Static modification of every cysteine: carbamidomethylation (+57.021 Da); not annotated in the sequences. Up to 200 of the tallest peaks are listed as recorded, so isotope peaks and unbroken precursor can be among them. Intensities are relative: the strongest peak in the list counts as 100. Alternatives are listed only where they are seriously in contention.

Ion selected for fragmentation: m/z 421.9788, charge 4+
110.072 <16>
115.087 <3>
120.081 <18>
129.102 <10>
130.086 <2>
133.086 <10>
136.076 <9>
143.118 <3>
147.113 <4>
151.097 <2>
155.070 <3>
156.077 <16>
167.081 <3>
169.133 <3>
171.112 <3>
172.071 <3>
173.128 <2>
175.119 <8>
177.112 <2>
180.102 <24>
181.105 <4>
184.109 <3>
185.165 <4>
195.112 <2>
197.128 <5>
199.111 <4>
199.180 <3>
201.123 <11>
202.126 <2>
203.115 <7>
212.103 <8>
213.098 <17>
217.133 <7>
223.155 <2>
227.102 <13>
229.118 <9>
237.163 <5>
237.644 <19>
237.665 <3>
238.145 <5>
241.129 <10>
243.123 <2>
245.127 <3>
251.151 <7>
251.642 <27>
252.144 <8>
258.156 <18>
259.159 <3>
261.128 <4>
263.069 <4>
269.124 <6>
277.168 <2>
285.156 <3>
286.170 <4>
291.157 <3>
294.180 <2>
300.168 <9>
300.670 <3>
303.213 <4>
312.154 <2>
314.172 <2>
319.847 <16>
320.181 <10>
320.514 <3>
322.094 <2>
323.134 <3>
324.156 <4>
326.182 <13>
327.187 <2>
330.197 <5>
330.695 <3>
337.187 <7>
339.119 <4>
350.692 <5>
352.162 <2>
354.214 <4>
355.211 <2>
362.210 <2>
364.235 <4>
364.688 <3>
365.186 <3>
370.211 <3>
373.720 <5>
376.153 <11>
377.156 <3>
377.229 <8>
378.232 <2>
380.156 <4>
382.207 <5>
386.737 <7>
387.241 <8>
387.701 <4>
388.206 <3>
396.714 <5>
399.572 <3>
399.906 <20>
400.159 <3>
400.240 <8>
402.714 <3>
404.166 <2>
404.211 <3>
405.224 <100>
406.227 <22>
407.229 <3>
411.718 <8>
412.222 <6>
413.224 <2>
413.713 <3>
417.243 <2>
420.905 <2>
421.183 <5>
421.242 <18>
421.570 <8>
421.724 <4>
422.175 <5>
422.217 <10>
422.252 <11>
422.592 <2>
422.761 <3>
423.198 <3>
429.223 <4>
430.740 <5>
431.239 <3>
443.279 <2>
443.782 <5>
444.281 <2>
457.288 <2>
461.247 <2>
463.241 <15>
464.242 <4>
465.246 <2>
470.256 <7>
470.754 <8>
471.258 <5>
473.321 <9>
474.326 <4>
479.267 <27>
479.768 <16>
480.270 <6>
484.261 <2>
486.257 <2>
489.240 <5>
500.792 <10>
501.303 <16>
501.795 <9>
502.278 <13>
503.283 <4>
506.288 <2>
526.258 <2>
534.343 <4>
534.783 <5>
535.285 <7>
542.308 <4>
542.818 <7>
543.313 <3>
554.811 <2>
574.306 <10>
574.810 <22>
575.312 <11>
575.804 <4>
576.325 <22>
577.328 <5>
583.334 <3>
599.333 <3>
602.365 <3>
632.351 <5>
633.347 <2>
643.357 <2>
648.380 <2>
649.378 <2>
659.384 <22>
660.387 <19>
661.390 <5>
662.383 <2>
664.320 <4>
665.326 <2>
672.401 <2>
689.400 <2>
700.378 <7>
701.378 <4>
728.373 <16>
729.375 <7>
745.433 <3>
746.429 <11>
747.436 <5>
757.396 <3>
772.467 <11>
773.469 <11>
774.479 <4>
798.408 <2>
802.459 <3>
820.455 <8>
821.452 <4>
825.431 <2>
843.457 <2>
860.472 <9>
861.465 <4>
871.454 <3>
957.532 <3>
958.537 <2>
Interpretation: TRFPPEPNGILHIGH (confident, 99%)
Theoretical neutral mass: 1683.8845 Da
Mass error: +0.9 ppm
Matched intensity: 48%
Source protein: Glutamine--tRNA ligase (QARS1, P47897)
Residues: 266-280
Taxon: Homo sapiens
Order taken from the database: G9-I10
Peak assignments:
110.072: imm(H)
120.081: imm(F)
143.118: internal GI-CO
156.077: y1
171.112: internal GI
172.071: internal NG
184.109: internal PN-CO
195.112: internal PP
203.115: b3(2+)
212.103: internal PN
213.098: y2
217.133: internal FP-CO
223.155: internal LH-CO
227.102: internal PE
241.129: b2-NH3
245.127: internal FP
251.151: internal LH
251.642: b4(2+)
252.144: b4(2+) M+1
258.156: b2
259.159: b2 M+1
269.124: internal PNG
285.156: internal NGI
300.168: b5(2+)
300.670: b5(2+) M+1
319.847: y9(3+)
320.181: y9(3+) M+1
320.514: y9(3+) M+2
324.156: internal PPE
326.182: y3
327.187: y3 M+1
364.235: internal ILH
364.688: b6(2+)
373.720: y7(2+)
377.229: a3
378.232: a3 M+1
382.207: internal PNGI
396.714: y14(4+)
404.211: b7-H2O(2+)
405.224: b3
406.227: b3 M+1
407.229: b3 M+2
430.740: y8(2+)
431.239: y8(2+) M+1
463.241: y4
464.242: y4 M+1
465.246: y4 M+2
470.754: y9-NH3(2+)
471.258: y9-NH3(2+) M+1
479.267: y9(2+)
479.768: y9(2+) M+1
480.270: y9(2+) M+2
484.261: b4-H2O
502.278: b4
503.283: b4 M+1
534.783: y10-H2O(2+)
576.325: y5
577.328: y5 M+1
599.333: b5
632.351: internal PNGILH
700.378: a6
701.378: a6 M+1
728.373: b6
729.375: b6 M+1
746.429: y7
747.436: y7 M+1
825.431: b7
860.472: y8
957.532: y9
958.537: y9 M+1
Further peaks fit a co-eluting peptide: LM[Oxidation]DLLGEGLKR (3+, m/z 420.90): y1 175.119, b2 261.128, y2 303.213, b3 376.153, y4 473.321, b4 489.240, y5 602.365, y6 659.384, y7 772.467

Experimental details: Species: Homo sapiens. Fragmentation was carried out by HCD.